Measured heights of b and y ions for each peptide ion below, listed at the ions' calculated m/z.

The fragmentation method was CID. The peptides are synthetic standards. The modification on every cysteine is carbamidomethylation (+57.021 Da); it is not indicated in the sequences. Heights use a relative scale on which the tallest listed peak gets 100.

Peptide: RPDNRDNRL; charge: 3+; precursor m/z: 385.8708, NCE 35
[254.161] 60.0 = b2
[320.170] 2.0 = b5(2+)
[369.188] 48.0 = b3
[377.683] 18.0 = b6(2+)
[394.212] 100.0 = y6(2+)
[402.246] 21.0 = y3
[434.705] 1.0 = b7(2+)
[451.726] 78.0 = y7(2+)
[500.252] 5.0 = y8(2+)
[517.273] 2.0 = y4

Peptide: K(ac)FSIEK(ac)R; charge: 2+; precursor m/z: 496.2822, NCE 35
[175.119] 7.0 = y1
[259.652] 2.0 = b4(2+)
[318.181] 50.0 = b2
[345.224] 20.0 = y2
[405.213] 16.0 = b3
[409.226] 2.0 = b6(2+)
[411.229] 5.0 = y6(2+)
[474.267] 83.0 = y3
[518.297] 6.0 = b4
[587.351] 19.0 = y4
[647.340] 9.0 = b5
[674.383] 100.0 = y5
[817.445] 8.0 = b6
[821.452] 9.0 = y6

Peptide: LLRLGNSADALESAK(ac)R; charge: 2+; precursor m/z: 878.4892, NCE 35
[345.224] 3.0 = y2
[383.277] 5.0 = b3
[413.251] 1.0 = b8(2+)
[416.262] 2.0 = y3
[466.246] 1.0 = y8(2+)
[470.764] 1.0 = b9(2+)
[503.294] 27.0 = y4
[506.283] 1.0 = b10(2+)
[545.280] 2.0 = y10(2+)
[553.382] 2.0 = b5
[602.302] 2.0 = y11(2+)
[630.813] 2.0 = y12(2+)
[632.336] 7.0 = y5
[667.425] 5.0 = b6
[670.862] 4.0 = b13(2+)
[687.355] 2.0 = y13(2+)
[706.381] 2.0 = b14(2+)
[745.420] 6.0 = y6
[754.457] 3.0 = b7
[765.405] 2.0 = y14(2+)
[791.433] 2.0 = b15(2+)
[816.457] 100.0 = y7
[821.947] 5.0 = y15(2+)
[825.494] 8.0 = b8
[931.484] 10.0 = y8
[940.521] 97.0 = b9
[1002.521] 10.0 = y9
[1011.558] 8.0 = b10
[1089.553] 8.0 = y10
[1124.642] 12.0 = b11
[1203.596] 2.0 = y11
[1253.685] 30.0 = b12
[1260.618] 12.0 = y12
[1340.717] 6.0 = b13
[1373.702] 13.0 = y13
[1411.754] 8.0 = b14
[1581.859] 11.0 = b15

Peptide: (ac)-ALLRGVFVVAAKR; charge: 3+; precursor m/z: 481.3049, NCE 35
[175.119] 8.0 = y1
[223.148] 11.0 = y4(2+)
[227.139] 3.0 = b2
[272.682] 26.0 = y5(2+)
[303.214] 6.0 = y2
[322.216] 10.0 = y6(2+)
[326.711] 3.0 = b6(2+)
[340.223] 1.0 = b3
[374.251] 35.0 = y3
[395.750] 11.0 = y7(2+)
[400.245] 16.0 = b7(2+)
[445.288] 100.0 = y4
[449.779] 11.0 = b8(2+)
[473.795] 1.0 = y9(2+)
[496.324] 2.0 = b4
[499.313] 8.0 = b9(2+)
[534.832] 3.0 = b10(2+)
[544.357] 77.0 = y5
[551.846] 4.0 = y10(2+)
[553.346] 3.0 = b5
[608.388] 14.0 = y11(2+)
[643.425] 19.0 = y6
[652.414] 38.0 = b6
[664.930] 10.0 = y12(2+)
[790.493] 4.0 = y7
[799.482] 57.0 = b7
[898.551] 43.0 = b8
[997.619] 6.0 = b9

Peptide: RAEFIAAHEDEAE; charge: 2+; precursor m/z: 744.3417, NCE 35
[344.692] 1.0 = b6(2+)
[357.188] 3.0 = b3
[448.741] 9.0 = b8(2+)
[463.167] 1.0 = y4
[504.257] 5.0 = b4
[513.262] 21.0 = b9(2+)
[566.251] 3.0 = y10(2+)
[570.775] 66.0 = b10(2+)
[592.210] 3.0 = y5
[617.341] 16.0 = b5
[635.297] 100.0 = b11(2+)
[666.291] 2.0 = y12(2+)
[670.815] 82.0 = b12(2+)
[688.378] 23.0 = b6
[729.269] 15.0 = y6
[759.415] 32.0 = b7
[800.306] 9.0 = y7
[871.343] 13.0 = y8
[896.474] 21.0 = b8
[984.427] 5.0 = y9
[1025.516] 9.0 = b9
[1131.495] 3.0 = y10
[1140.543] 4.0 = b10
[1260.538] 2.0 = y11

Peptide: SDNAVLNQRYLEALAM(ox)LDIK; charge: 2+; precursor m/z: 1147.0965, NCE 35
[375.224] 3.9 = y3
[388.146] 3.9 = b4
[487.215] 3.9 = b5
[488.308] 9.8 = y4
[600.299] 2.0 = b6
[635.343] 5.9 = y5
[702.349] 3.9 = b12(2+)
[706.380] 15.7 = y6
[737.868] 15.7 = b13(2+)
[794.410] 9.8 = b14(2+)
[819.464] 7.8 = y7
[829.928] 13.7 = b15(2+)
[842.400] 2.0 = b8
[847.451] 3.9 = y14(2+)
[890.502] 19.6 = y8
[903.446] 3.9 = b16(2+)
[903.993] 15.7 = y15(2+)
[953.527] 3.9 = y16(2+)
[959.988] 3.9 = b17(2+)
[989.046] 5.9 = y17(2+)
[998.501] 13.7 = b9
[1017.502] 17.7 = b18(2+)
[1019.544] 9.8 = y9
[1046.067] 100.0 = y18(2+)
[1074.044] 3.9 = b19(2+)
[1103.580] 3.9 = y19(2+)
[1132.628] 3.9 = y10
[1161.565] 7.8 = b10
[1274.649] 31.4 = b11
[1295.692] 5.9 = y11
[1403.691] 54.9 = b12
[1451.793] 2.0 = y12
[1474.729] 33.3 = b13
[1579.851] 2.0 = y13
[1587.812] 62.7 = b14
[1658.850] 37.3 = b15
[1693.894] 3.9 = y14
[1805.885] 7.8 = b16
[1806.978] 9.8 = y15
[1918.969] 5.9 = b17

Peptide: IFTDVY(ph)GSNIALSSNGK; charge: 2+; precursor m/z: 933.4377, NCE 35
[318.177] 7.0 = y3
[362.207] 6.0 = b3
[395.227] 2.0 = y8(2+)
[405.209] 21.0 = y4
[477.234] 17.0 = b4
[492.241] 84.0 = y5
[524.275] 2.0 = y11(2+)
[576.303] 22.0 = b5
[605.325] 54.0 = y6
[645.790] 4.0 = y12(2+)
[676.362] 100.0 = y7
[695.324] 12.0 = y13(2+)
[752.838] 8.0 = y14(2+)
[789.446] 25.0 = y8
[803.361] 80.0 = y15(2+)
[819.332] 37.0 = b6
[876.354] 22.0 = b7
[876.896] 21.0 = y16(2+)
[903.489] 36.0 = y9
[963.386] 5.0 = b8
[990.521] 24.0 = y10
[1047.543] 79.0 = y11
[1077.429] 16.0 = b9
[1190.513] 51.0 = b10
[1261.550] 26.0 = b11
[1290.573] 89.0 = y12
[1374.634] 39.0 = b12
[1389.641] 27.0 = y13
[1461.666] 10.0 = b13
[1504.668] 15.0 = y14
[1548.698] 2.0 = b14
[1605.716] 8.0 = y15
[1662.741] 4.0 = b15
[1719.763] 2.0 = b16

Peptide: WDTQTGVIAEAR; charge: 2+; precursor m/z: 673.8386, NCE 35
[246.156] 17.9 = y2
[302.114] 17.9 = b2
[358.208] 3.8 = y7(2+)
[375.199] 19.2 = y3
[403.161] 15.4 = b3
[408.732] 2.6 = y8(2+)
[446.236] 65.4 = y4
[472.762] 3.8 = y9(2+)
[523.285] 23.1 = y10(2+)
[531.220] 15.4 = b4
[559.320] 100.0 = y5
[580.799] 2.6 = y11(2+)
[632.267] 26.9 = b5
[658.388] 20.5 = y6
[689.289] 3.8 = b6
[715.410] 80.8 = y7
[788.357] 37.2 = b7
[816.457] 75.6 = y8
[901.441] 23.1 = b8
[944.516] 28.2 = y9
[972.479] 11.5 = b9
[1045.564] 42.3 = y10
[1101.521] 9.0 = b10
[1160.591] 7.7 = y11
[1172.558] 6.4 = b11

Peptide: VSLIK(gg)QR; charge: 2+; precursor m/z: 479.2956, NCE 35
[175.119] 7.0 = y1
[187.108] 7.0 = b2
[300.192] 15.0 = b3
[303.178] 29.0 = y2
[329.703] 13.0 = y4(2+)
[386.245] 93.0 = y5(2+)
[413.276] 19.0 = b4
[429.761] 40.0 = y6(2+)
[545.315] 100.0 = y3
[655.414] 18.0 = b5
[658.399] 59.0 = y4
[771.484] 26.0 = y5
[783.472] 8.0 = b6
[858.516] 8.0 = y6

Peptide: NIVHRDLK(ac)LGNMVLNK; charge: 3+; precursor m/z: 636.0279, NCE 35
[228.134] 7.0 = b2
[261.156] 3.0 = y2
[327.203] 4.0 = b3
[368.198] 2.0 = b6(2+)
[374.240] 4.0 = y3
[424.741] 3.0 = b7(2+)
[464.262] 2.0 = b4
[473.308] 3.0 = y4
[509.793] 25.0 = b8(2+)
[529.805] 3.0 = y9(2+)
[566.335] 24.0 = b9(2+)
[586.347] 4.0 = y10(2+)
[594.846] 6.0 = b10(2+)
[604.349] 6.0 = y5
[620.363] 3.0 = b5
[651.867] 7.0 = b11(2+)
[717.388] 11.0 = b12(2+)
[718.392] 7.0 = y6
[721.911] 9.0 = y12(2+)
[735.390] 2.0 = b6
[766.922] 17.0 = b13(2+)
[775.413] 20.0 = y7
[790.440] 45.0 = y13(2+)
[823.464] 15.0 = b14(2+)
[839.975] 100.0 = y14(2+)
[848.474] 4.0 = b7
[880.485] 9.0 = b15(2+)
[888.497] 12.0 = y8
[1018.579] 2.0 = b8
[1058.603] 2.0 = y9

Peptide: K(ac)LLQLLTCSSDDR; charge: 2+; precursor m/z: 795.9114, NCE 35
[284.197] 17.0 = b2
[290.146] 15.0 = y2
[397.281] 33.0 = b3
[405.173] 10.0 = y3
[492.205] 16.0 = y4
[525.340] 17.0 = b4
[579.237] 36.0 = y5
[593.829] 4.0 = b10(2+)
[638.424] 35.0 = b5
[654.317] 5.0 = y11(2+)
[708.856] 2.0 = b12(2+)
[710.859] 4.0 = y12(2+)
[739.268] 56.0 = y6
[751.508] 53.0 = b6
[840.315] 100.0 = y7
[852.555] 16.0 = b7
[953.399] 72.0 = y8
[1012.586] 17.0 = b8
[1066.483] 47.0 = y9
[1099.618] 8.0 = b9
[1186.650] 5.0 = b10
[1194.542] 40.0 = y10
[1301.677] 9.0 = b11
[1307.626] 34.0 = y11
[1416.704] 6.0 = b12
[1420.710] 1.0 = y12

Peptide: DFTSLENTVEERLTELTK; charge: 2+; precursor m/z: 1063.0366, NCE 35
[361.245] 8.0 = y3
[364.150] 2.0 = b3
[490.287] 5.0 = y4
[559.806] 2.0 = y9(2+)
[564.266] 3.0 = b5
[591.335] 7.0 = y5
[609.340] 2.0 = y10(2+)
[659.864] 2.0 = y11(2+)
[693.309] 6.0 = b6
[704.419] 5.0 = y6
[711.331] 3.0 = b12(2+)
[716.886] 7.0 = y12(2+)
[767.873] 7.0 = b13(2+)
[781.407] 9.0 = y13(2+)
[807.352] 3.0 = b7
[818.397] 3.0 = b14(2+)
[837.949] 8.0 = y14(2+)
[860.520] 23.0 = y7
[881.465] 17.0 = y15(2+)
[882.918] 6.0 = b15(2+)
[908.400] 11.0 = b8
[931.989] 14.0 = y16(2+)
[939.460] 2.0 = b16(2+)
[989.563] 36.0 = y8
[1005.523] 100.0 = y17(2+)
[1007.468] 10.0 = b9
[1118.605] 29.0 = y9
[1136.511] 2.0 = b10
[1217.674] 19.0 = y10
[1265.553] 6.0 = b11
[1318.721] 15.0 = y11
[1421.654] 9.0 = b12
[1432.764] 24.0 = y12
[1534.738] 8.0 = b13
[1561.807] 14.0 = y13
[1635.786] 6.0 = b14
[1674.891] 3.0 = y14
[1761.923] 3.0 = y15
[1764.829] 17.0 = b15
[1862.971] 1.0 = y16
[1877.913] 12.0 = b16
[1978.960] 5.0 = b17

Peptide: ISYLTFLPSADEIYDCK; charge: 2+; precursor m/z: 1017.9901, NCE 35
[307.143] 1.0 = y2
[422.170] 2.0 = y3
[578.318] 1.0 = b5
[585.234] 4.0 = y4
[698.318] 2.0 = y5
[725.387] 11.0 = b6
[827.360] 2.0 = y6
[836.400] 2.0 = y14(2+)
[838.471] 17.0 = b7
[917.932] 3.0 = y15(2+)
[942.387] 3.0 = y7
[1100.456] 3.0 = y9
[1197.509] 100.0 = y10
[1310.593] 24.0 = y11
[1450.746] 2.0 = b13
[1457.662] 9.0 = y12
[1558.709] 5.0 = y13

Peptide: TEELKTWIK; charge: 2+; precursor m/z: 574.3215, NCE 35
[231.098] 26.3 = b2
[260.197] 14.0 = y2
[301.163] 5.3 = b5(2+)
[338.213] 3.5 = y5(2+)
[351.687] 3.5 = b6(2+)
[360.140] 35.1 = b3
[394.755] 8.8 = y6(2+)
[444.727] 17.5 = b7(2+)
[446.276] 49.1 = y3
[459.276] 47.4 = y7(2+)
[473.224] 24.6 = b4
[501.269] 21.1 = b8(2+)
[523.798] 33.3 = y8(2+)
[547.324] 100.0 = y4
[601.319] 17.5 = b5
[675.419] 57.9 = y5
[702.367] 28.1 = b6
[788.503] 79.0 = y6
[888.446] 17.5 = b7
[917.545] 66.7 = y7
[1001.530] 42.1 = b8